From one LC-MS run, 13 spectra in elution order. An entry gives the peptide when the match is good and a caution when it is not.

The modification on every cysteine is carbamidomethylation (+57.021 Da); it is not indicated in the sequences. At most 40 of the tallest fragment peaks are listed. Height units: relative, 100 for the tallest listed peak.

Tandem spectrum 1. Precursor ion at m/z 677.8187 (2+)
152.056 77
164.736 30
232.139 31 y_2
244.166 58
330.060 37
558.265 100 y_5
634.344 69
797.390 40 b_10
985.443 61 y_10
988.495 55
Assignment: AAGAVSGAPDPNDGR 40%

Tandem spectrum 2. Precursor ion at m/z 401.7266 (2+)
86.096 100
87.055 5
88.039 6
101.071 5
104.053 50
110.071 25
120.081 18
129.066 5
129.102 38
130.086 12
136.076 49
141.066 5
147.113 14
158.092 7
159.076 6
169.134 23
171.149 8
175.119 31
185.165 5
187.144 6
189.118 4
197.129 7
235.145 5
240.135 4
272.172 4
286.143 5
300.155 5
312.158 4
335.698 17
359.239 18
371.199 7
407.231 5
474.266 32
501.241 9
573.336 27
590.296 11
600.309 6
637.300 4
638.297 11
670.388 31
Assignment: unidentified

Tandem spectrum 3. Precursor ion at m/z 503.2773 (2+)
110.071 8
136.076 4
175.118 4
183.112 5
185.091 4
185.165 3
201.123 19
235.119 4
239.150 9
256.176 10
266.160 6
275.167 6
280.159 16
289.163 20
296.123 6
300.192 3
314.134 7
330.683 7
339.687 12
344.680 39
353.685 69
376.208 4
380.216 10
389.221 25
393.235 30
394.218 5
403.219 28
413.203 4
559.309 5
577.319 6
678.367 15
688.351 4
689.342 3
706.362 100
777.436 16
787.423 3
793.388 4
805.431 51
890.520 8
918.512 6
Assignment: no reliable match

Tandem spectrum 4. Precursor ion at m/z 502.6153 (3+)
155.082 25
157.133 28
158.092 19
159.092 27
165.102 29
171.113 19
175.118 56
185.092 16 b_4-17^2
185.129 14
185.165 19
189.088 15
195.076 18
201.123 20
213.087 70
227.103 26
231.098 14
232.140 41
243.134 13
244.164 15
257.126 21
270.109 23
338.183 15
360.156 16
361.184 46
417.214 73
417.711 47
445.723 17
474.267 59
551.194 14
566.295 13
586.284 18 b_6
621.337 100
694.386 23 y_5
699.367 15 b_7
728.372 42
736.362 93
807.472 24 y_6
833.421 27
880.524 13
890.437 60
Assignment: KADAEAILDIYRK 55%
Likely interfering peptide: LGPDFIEGR [z=2] - b_2 171.113, y_1 175.118, y_2 232.140, y_3 361.184, y_4 474.267, y_5 621.337, y_6 736.362, y_8 890.437

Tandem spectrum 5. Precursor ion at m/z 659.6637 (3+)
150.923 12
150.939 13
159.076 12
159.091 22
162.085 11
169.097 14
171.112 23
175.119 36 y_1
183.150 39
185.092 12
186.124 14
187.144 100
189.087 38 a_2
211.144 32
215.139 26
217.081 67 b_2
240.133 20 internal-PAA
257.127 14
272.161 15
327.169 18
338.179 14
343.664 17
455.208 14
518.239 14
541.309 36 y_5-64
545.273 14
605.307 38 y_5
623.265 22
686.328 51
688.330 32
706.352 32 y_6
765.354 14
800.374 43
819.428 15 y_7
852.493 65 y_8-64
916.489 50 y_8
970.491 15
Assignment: SEVSPAAAANYPLTPSVM(+15.99)R 90%
PTMs: oxidation on M18 | Elemental formula: C85H137N23O29S | Mass error: +1.0 ppm

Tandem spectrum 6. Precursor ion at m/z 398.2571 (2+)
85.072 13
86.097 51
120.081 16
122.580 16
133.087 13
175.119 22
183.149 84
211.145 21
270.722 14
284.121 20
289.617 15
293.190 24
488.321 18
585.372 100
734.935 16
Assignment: unassigned

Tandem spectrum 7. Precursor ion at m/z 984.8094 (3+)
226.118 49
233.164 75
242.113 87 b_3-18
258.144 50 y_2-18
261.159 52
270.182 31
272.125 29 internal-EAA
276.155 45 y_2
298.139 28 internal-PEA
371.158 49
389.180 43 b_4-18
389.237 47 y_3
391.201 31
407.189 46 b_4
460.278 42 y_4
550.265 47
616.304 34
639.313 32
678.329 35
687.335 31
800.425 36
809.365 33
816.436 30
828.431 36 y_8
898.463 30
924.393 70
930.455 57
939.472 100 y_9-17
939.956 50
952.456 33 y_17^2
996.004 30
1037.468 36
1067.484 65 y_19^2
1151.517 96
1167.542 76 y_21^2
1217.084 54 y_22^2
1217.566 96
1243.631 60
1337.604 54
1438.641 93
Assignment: ASTFIVSIDDDEFVRADDQPEAAAIEK 90%
PTMs: none | Elemental formula: C128H198N32O48 | Mass error: +0.9 ppm

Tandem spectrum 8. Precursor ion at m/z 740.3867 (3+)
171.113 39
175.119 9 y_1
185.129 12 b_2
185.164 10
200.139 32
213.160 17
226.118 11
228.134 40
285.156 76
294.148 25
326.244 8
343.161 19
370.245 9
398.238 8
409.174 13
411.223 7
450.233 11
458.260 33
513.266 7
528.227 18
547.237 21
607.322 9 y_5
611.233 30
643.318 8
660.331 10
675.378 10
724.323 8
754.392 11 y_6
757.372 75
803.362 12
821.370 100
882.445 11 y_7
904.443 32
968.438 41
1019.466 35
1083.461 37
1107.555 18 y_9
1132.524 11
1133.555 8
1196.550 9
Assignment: LAAQGAEVLTGTPQQFSTMLR 90%
PTMs: none | Elemental formula: C96H159N27O31S | Mass error: -1.5 ppm
Likely interfering peptide: GLNLDFPLSDDM(+15.99)K [z=2] - b_2 171.113, b_3 285.156, y_2 294.148, b_4 398.238, y_3 409.174, b_5 513.266, y_5 611.233, b_6 660.331, y_6 724.323, y_7 821.370, y_8 968.438, y_9 1083.461, y_10 1196.550

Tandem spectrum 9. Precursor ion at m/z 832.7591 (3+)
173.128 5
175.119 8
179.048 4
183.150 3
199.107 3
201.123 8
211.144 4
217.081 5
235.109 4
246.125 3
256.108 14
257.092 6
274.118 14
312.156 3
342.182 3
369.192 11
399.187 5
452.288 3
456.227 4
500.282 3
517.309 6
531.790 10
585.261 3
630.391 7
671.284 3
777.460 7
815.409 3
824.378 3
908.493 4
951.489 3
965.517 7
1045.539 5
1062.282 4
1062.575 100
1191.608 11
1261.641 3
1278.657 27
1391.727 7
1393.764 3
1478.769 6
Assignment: not identified
Several fragments fit a peptide of similar m/z: WSLSEPGMFLTQLR [z=2] - y_1 175.119, b_2 274.118, y_4 517.309, y_5 630.391, y_6 777.460, y_8 965.517, y_9 1062.575, y_11 1278.657, y_12 1391.727, y_13 1478.769

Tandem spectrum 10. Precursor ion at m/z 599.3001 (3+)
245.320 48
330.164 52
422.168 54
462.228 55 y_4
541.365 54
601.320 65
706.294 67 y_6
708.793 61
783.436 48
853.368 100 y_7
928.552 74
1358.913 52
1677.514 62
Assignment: AALFAIDQLFEDTGER 60%

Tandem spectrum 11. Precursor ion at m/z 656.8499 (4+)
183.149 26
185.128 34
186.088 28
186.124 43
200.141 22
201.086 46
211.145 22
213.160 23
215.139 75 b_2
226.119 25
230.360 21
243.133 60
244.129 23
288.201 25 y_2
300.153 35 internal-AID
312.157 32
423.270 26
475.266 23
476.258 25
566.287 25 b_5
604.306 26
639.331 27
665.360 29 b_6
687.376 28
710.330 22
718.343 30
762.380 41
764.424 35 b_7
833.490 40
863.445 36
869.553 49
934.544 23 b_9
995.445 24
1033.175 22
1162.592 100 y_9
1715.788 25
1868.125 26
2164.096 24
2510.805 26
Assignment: ITVHDVVVAIDGDKPLFDCLEIR 90%
PTMs: only the fixed ones | Elemental formula: C117H190N30O36S | Mass error: +1.0 ppm

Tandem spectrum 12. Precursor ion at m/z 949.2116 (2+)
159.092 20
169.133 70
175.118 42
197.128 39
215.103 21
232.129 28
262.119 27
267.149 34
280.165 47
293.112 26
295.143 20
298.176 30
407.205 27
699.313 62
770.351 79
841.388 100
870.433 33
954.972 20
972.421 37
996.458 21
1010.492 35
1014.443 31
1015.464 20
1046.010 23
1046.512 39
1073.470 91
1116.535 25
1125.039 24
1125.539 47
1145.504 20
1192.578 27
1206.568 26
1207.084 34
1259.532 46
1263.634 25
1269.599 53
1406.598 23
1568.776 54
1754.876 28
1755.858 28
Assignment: unidentified
Several fragments fit a peptide of similar m/z: FFTFLSRPEIQSDWHQATGYLPVTMAAYEMTR [z=4] - y_1 175.118, b_2 295.143, y_3 407.205, y_5 699.313, y_6 770.351, y_7 841.388, y_9 1073.470, y_11 1269.599, b_13 1568.776

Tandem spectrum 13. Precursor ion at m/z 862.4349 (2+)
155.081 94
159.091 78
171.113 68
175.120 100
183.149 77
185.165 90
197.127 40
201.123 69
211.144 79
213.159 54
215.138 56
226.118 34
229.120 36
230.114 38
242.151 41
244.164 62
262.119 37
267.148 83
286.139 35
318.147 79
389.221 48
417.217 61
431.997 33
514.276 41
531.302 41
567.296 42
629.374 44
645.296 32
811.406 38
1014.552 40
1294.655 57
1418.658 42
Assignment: not identified

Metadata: Organism: Cupriavidus metallidurans CH34. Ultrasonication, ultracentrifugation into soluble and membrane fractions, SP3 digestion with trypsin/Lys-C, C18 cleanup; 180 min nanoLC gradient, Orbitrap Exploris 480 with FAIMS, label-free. Recorded for this sample: medium: Tris-buffered mineral salt medium with sodium gluconate. Protein cleavage by trypsin. Instrument: Orbitrap Exploris 480; fragmentation: HCD.